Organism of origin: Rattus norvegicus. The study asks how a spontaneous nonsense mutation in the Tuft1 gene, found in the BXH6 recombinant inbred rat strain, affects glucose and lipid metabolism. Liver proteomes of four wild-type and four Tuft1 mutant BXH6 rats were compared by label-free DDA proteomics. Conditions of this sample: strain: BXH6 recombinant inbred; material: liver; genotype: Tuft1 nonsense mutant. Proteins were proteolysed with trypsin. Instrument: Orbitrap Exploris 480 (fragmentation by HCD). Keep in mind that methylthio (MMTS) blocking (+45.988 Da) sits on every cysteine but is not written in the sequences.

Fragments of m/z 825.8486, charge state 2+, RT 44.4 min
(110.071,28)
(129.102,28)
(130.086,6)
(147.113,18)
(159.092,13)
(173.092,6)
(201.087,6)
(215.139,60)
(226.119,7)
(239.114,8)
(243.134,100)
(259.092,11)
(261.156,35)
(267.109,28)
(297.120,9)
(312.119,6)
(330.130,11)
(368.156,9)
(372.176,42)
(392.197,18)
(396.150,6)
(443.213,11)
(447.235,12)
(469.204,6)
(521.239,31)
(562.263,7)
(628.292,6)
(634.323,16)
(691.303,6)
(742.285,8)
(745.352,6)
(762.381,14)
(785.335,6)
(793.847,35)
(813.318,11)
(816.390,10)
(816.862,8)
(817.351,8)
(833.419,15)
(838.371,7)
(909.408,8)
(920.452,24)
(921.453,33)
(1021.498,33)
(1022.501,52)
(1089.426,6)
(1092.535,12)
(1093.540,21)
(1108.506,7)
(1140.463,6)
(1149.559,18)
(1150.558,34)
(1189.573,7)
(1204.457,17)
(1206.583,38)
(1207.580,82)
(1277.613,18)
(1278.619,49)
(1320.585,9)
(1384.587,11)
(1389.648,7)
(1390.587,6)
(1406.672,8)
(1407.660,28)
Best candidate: HEEM(+15.99)AQAFEDWNK (confident)
Modifications: oxidation on M4 | Precursor error: +2.8 ppm | Explained intensity: 27% | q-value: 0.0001 | Measured neutral mass: 1649.683 Da
Peak labels:
- H immonium, 110.071
- y1-18, 129.102
- y1-17, 130.086
- y1, 147.113
- W immonium, 159.092
- a2, 239.114
- y2, 261.156
- b2, 267.109
- a3, 368.156
- b3, 396.150
- y3, 447.235
- y4, 562.263
- y5, 691.303
- b6, 742.285
- precursor-64(2+), 793.847
- b7, 813.318
- y6, 838.371
- y7, 909.408
- b9, 1089.426
- y9, 1108.506
- b10-64, 1140.463
- b10, 1204.457
- y11-64, 1320.585
- y11, 1384.587
Further peaks fit a co-eluting peptide: LEEAGGATSAQIEMNK, charge 2, m/z 824.90; its peaks: b2 243.134, b3 372.176, y3 392.197, b4 443.213, y4 521.239, b7 628.292, y5 634.323, y6 762.381, y7 833.419, y8 920.452, y9 1021.498, y10 1092.535, y11 1149.559, y12 1206.583, y13 1277.613